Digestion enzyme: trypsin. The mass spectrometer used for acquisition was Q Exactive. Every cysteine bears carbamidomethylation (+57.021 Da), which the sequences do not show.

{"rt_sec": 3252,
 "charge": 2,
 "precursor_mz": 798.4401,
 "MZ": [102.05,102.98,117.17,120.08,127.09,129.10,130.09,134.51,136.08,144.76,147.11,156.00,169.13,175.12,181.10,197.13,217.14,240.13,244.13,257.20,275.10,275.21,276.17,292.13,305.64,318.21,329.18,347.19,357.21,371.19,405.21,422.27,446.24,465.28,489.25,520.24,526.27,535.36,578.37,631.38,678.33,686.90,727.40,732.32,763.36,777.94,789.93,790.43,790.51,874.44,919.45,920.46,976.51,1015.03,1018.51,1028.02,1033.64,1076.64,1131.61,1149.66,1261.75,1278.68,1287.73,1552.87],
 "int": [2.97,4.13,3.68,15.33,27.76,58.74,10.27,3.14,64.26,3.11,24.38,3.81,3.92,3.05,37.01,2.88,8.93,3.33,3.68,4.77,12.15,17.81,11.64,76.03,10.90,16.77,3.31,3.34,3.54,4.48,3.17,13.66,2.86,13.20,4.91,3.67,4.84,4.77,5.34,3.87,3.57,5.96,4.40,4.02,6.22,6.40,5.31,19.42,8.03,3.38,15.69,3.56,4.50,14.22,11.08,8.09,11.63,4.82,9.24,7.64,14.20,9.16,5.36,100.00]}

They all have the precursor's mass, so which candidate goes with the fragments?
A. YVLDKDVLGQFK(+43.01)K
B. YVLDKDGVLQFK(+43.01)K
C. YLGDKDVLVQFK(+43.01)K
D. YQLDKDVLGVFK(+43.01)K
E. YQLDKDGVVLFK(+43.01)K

Answer E: YQLDKDGVVLFK(+43.01)K.

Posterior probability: 0.85
Fragment ions: 120.08 is Imm-F, 129.10 is y1-H2O, 130.09 is y1-NH3, 136.08 is Imm-Y, 147.11 is y1, 275.10 is b2-NH3, 292.13 is b2, 318.21 is y2, 357.21 is int LDK, 371.19 is int DGVV, 405.21 is b3, 465.28 is y3, 520.24 is b4, 578.37 is y4, 763.36 is b6, 789.93 is precursor-NH3^2, 919.45 is b8, 1018.51 is b9, 1076.64 is y9, 1131.61 is b10, 1278.68 is b11, 1287.73 is y11-NH3